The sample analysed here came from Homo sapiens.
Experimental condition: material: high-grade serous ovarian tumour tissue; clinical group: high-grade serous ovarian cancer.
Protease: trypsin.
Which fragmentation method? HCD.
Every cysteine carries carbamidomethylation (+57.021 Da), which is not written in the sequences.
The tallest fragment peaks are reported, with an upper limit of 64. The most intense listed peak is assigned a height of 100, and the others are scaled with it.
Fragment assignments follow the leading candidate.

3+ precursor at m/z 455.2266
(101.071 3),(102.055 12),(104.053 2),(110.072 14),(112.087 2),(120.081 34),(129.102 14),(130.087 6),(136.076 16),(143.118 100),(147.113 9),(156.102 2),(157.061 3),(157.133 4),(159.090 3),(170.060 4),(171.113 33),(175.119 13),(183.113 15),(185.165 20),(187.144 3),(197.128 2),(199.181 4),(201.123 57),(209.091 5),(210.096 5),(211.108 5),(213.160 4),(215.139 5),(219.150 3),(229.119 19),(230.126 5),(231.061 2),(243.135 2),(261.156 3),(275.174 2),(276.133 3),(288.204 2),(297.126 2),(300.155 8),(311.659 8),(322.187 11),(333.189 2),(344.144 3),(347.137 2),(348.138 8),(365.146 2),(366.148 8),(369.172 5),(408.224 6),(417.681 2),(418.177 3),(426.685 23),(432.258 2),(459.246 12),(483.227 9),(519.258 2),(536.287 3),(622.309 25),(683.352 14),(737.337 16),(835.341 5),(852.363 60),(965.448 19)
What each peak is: 175.119 y1 +R, 322.187 y2 +F, 459.246 y3 +H, 230.126 y3^2+, 622.309 y4 +Y, 311.659 y4^2+, 737.337 y5 +D, 369.172 y5^2+, 852.363 y6 +N(deam), 426.685 y6^2+, 965.448 y7 +I, 483.227 y7^2+, 171.113 b2 +GL, 300.155 b3 +E, 835.341 y6-NH3, 417.681 y6-H2O^2+, 418.177 y6-NH3^2+, 143.118 a2, 185.165 internal VI-CO, 201.123 internal EV-CO, 211.108 internal EV-H2O, 213.160 internal VI, 215.139 internal LE-CO, 229.119 internal EV, 231.061 internal N(deam)D, 243.135 internal LE, 344.144 internal IN(deam)D, 102.055 E immonium, 110.072 H immonium, 112.087 R-NH3 immonium, 120.081 F immonium, 136.076 Y immonium
Putative peptide: GLEVIN(deam)DYHFR
Confidence in the match: secure, 99%
Mods: deamidation on N6
Chemical formula: C62H90N16O19
Theoretical neutral mass: 1362.6568 Da
Precursor mass error: +0.8 ppm
Share of listed intensity explained: 79%
Neutral mass: 1362.658 Da